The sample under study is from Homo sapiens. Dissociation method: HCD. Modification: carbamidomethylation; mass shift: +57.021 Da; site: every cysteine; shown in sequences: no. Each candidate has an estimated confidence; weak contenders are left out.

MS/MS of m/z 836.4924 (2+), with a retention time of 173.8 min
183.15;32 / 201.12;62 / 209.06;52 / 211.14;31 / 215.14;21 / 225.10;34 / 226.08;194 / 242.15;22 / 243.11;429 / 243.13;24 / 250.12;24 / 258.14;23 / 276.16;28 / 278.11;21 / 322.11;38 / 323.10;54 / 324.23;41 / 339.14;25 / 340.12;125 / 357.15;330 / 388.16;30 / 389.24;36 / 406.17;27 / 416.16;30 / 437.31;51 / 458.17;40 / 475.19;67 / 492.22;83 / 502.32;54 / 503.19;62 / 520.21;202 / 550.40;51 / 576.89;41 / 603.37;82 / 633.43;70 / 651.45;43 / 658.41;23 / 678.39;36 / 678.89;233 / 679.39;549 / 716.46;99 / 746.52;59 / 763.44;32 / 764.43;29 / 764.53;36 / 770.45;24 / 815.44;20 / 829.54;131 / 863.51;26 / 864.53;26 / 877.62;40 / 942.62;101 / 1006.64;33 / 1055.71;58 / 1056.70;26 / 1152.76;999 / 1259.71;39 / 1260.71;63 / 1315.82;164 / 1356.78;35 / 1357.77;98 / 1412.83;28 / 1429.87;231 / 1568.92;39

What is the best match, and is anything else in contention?
NQNYPLLLLTLLEK
Match confidence: 0.99

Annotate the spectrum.
183.15 is internal-PL-CO, 211.14 is internal-PL, 215.14 is internal-LT, 225.10 is b2-H2O+, 226.08 is b2-NH3+, 243.11 is b2+, 243.13 is internal-LE, 250.12 is internal-NY-CO, 258.14 is y2-H2O+, 276.16 is y2+, 278.11 is internal-NY, 324.23 is internal-PLL, 339.14 is b3-H2O+, 340.12 is b3-NH3+, 357.15 is b3+, 389.24 is y3+, 406.17 is internal-QNY, 437.31 is internal-PLLL, 492.22 is a4+, 502.32 is y4+, 503.19 is b4-NH3+, 520.21 is b4+, 550.40 is internal-PLLLL, 576.89 is y10++, 603.37 is y5+, 651.45 is internal-PLLLLT, 658.41 is y11++, 716.46 is y6+, 770.45 is y13-H2O++, 829.54 is y7+, 942.62 is y8+, 1055.71 is y9+, 1152.76 is y10+, 1315.82 is y11+, 1412.83 is y12-NH3+, 1429.87 is y12+